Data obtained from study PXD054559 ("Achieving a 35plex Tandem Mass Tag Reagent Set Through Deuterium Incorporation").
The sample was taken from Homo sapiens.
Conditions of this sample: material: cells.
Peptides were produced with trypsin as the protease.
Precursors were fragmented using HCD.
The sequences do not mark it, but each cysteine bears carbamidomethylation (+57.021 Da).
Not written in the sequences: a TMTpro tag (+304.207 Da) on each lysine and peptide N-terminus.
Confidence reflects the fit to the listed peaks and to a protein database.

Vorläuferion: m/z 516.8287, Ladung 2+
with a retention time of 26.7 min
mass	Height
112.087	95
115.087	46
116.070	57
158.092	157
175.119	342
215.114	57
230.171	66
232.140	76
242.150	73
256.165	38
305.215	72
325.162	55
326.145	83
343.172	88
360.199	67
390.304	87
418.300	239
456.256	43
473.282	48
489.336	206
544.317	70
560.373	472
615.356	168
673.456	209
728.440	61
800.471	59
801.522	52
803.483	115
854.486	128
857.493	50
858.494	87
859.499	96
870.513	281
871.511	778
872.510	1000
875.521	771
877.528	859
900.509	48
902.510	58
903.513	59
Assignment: LAALQGR
P(correct): 99%
PTMs: only the fixed ones
Error: +1.6 ppm
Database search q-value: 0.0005
Stretches of unproven order: none
Interpreted peaks: {"imm. R-NH3": 112.087, "y1-NH3": 158.092, "y1": 175.119, "y2-NH3": 215.114, "y2": 232.140, "AAL internal": 256.165, "intact tag": 305.215, "y3-NH3": 343.172, "y3": 360.199, "a1": 390.304, "b1": 418.300, "y4-NH3": 456.256, "y4": 473.282, "b2": 489.336, "y5": 544.317, "b3": 560.373, "y6": 615.356, "b4": 673.456, "b5": 801.522}